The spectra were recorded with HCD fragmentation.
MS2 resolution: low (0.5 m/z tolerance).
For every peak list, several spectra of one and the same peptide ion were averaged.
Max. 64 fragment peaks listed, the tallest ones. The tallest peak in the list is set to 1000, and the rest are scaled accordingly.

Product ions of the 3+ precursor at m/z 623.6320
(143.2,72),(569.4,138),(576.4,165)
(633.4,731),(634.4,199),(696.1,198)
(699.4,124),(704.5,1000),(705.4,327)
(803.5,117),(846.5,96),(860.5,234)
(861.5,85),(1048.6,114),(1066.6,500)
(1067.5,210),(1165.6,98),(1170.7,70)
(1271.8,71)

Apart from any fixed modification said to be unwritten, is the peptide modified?
None to report.

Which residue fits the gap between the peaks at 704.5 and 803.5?
Delta = 99.0; match: valine (V) (residue mass 99.1).

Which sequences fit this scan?
1) SEFPHTFYGVAGTQAEK | 99%

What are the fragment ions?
{"y7": 704.5, "y6": 633.4, "b9": 1066.6, "y7 isotope": 705.4, "y9": 860.5, "b9 isotope": 1067.5, "y6 isotope": 634.4, "y13-H2O²⁺": 696.1, "y5": 576.4, "b6": 699.4, "y8": 803.5, "b9-H2O": 1048.6, "b10": 1165.6, "b7": 846.5, "y9 isotope": 861.5, "y12": 1271.8, "y11": 1170.7}

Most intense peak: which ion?
m/z: 704.5 | Ion: y7 | Description: the last 7 residues (AGTQAEK), charge 1+

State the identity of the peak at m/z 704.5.
The m/z 704.5 peak is y7, meaning the last 7 residues (AGTQAEK), charge 1+.

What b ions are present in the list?
b6, b7, b9 and b10.